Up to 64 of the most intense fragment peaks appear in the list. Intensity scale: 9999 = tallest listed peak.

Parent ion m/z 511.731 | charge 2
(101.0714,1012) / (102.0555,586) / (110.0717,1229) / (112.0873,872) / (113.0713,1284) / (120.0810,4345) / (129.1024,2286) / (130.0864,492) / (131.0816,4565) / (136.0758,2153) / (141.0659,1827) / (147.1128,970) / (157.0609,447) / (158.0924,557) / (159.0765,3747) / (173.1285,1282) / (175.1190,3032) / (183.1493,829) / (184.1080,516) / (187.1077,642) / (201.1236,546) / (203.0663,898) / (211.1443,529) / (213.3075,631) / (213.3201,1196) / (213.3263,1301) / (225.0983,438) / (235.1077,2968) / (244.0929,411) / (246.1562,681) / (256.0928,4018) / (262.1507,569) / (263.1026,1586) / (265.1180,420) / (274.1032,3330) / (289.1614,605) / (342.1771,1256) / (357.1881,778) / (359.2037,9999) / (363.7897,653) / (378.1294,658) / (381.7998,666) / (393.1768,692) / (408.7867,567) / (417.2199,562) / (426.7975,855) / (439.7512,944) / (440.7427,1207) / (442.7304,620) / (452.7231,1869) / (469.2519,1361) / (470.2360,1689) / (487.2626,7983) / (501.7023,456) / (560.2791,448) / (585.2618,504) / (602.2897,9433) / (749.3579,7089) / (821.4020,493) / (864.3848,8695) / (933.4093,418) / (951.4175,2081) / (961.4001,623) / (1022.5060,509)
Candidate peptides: {"ASDFDQPSR": 0.99}
PTMs: none | Elemental formula: C42H63N13O17 | Theoretical neutral mass: 1021.4465 Da | Share of listed intensity explained: 73% | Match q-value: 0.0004 | Residues the ladder does not order: none
Fragment assignments:
m/z 359.20: y3+
m/z 602.29: y5+
m/z 864.38: y7+
m/z 487.26: y4+
m/z 749.36: y6+
m/z 131.08: a2+
m/z 120.08: imm F
m/z 256.09: b3-H2O+
m/z 159.08: b2+
m/z 274.10: b3+
m/z 175.12: y1+
m/z 235.11: int. DF-CO
m/z 951.42: y8+
m/z 141.07: b2-H2O+
m/z 470.24: y4-NH3+
m/z 263.10: int. DF
m/z 469.25: y4-H2O+
m/z 342.18: y3-NH3+
m/z 101.07: imm Q
m/z 203.07: int. SD
m/z 112.09: imm R-NH3
m/z 378.13: int. DFD
m/z 262.15: y2+
m/z 158.09: y1-NH3+
m/z 585.26: y5-NH3+
m/z 933.41: y8-H2O+
m/z 244.09: int. DQ

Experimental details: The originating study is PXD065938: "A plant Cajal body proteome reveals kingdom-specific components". Sampled organism(s): Nicotiana benthamiana. Conditions of this sample: material: leaf; extract: streptavidin-enriched biotinylated proteins; treatment: biotin labelling; method: Q Exactive HF, top7; pooled peak list. The peptides come from proteins digested with trypsin. Note that fragments of known charge are reported as if singly charged.